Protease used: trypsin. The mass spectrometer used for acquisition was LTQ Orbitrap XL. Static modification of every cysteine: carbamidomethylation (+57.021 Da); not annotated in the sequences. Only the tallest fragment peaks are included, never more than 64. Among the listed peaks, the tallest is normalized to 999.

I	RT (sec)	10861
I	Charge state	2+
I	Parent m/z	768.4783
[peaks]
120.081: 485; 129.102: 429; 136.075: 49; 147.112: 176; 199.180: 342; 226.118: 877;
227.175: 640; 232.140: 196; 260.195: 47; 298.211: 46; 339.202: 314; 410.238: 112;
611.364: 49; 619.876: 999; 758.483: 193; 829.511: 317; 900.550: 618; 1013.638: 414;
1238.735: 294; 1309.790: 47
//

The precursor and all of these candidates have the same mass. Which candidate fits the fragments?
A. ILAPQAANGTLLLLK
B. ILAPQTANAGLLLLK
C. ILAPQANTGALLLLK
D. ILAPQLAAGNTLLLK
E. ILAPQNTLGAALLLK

Option D.

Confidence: 0.99
Fragment annotation: y1-H2O (129.102); y1 (147.112); a2 (199.180); int(PQ) (226.118); b2 (227.175); y2 (260.195); b3 (298.211); int(PQL) (339.202); int(LAPQ) (410.238); y12-NH3²⁺ (611.364); y12²⁺ (619.876); y7 (758.483); y8 (829.511); y9 (900.550); y10 (1013.638); y12 (1238.735); y13 (1309.790)